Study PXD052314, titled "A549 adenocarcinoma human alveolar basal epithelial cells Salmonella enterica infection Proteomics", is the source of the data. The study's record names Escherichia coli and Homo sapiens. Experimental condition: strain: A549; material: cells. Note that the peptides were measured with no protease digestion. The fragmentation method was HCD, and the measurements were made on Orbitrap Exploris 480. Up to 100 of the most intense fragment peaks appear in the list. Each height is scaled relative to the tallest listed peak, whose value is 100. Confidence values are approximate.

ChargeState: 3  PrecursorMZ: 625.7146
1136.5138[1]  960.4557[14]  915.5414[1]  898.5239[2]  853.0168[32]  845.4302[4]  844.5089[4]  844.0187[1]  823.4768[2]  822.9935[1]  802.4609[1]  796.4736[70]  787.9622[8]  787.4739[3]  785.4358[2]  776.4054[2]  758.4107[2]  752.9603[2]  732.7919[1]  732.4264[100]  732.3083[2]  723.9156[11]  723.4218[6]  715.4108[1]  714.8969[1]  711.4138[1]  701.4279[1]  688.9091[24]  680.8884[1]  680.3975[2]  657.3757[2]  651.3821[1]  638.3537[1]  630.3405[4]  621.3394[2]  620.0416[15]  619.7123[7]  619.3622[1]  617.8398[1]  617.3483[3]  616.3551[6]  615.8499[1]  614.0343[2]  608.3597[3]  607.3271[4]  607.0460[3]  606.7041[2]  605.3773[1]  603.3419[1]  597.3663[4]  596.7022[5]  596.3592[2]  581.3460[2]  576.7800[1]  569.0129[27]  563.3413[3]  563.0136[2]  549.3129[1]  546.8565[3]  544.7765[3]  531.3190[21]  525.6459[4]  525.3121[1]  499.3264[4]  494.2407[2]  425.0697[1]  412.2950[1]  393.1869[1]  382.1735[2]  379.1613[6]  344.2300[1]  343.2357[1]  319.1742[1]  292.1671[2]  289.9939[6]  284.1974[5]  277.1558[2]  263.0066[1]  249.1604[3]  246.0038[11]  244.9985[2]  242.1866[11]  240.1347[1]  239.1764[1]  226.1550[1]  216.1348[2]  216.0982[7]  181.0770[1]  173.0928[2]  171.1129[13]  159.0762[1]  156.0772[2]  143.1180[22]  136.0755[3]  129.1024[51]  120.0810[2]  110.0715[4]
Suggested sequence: GIIKSKGYILQAKRRGS (0.99)
Formula: C83H147N27O22; Calculated monoisotopic mass: 1874.1214 Da; Share of listed intensity explained: 67%; Backbone bonds with an ion: 9 of 16; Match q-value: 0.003; Protein match: Glutamate--cysteine ligase regulatory subunit (GCLM, P48507); Stretches of unproven order: K6-G7, Y8-I9, Q11-R14, R15-S17
What each peak is:
| m/z | ion |
|---|---|
| 319.1742 | y3 |
| 802.4609 | y7 |
| 915.5414 | y8 |
| 596.3592 | y10++ |
| 688.9091 | y12++ |
| 732.4264 | y13++ |
| 796.4736 | y14++ |
| 531.3190 | y14+++ |
| 853.0168 | y15++ |
| 569.0129 | y15+++ |
| 606.7041 | y16+++ |
| 171.1129 | b2 |
| 284.1974 | b3 |
| 412.2950 | b4 |
| 499.3264 | b5 |
| 657.3757 | y6-NH3 |
| 785.4358 | y7-NH3 |
| 898.5239 | y8-NH3 |
| 615.8499 | y11-H2O++ |
| 616.3551 | y11-NH3++ |
| 680.3975 | y12-NH3++ |
| 723.4218 | y13-H2O++ |
| 723.9156 | y13-NH3++ |
| 787.4739 | y14-H2O++ |
| 787.9622 | y14-NH3++ |
| 844.0187 | y15-H2O++ |
| 844.5089 | y15-NH3++ |
| 143.1180 | a2 |
| 619.7123 | p-H2O+++ |
| 620.0416 | p-NH3+++ |
| 216.1348 | internal-KS |
| 242.1866 | internal-IK |
| 249.1604 | internal-YI-CO |
| 277.1558 | internal-YI |
| 344.2300 | internal-KSK |
| 136.0755 | immonium Y |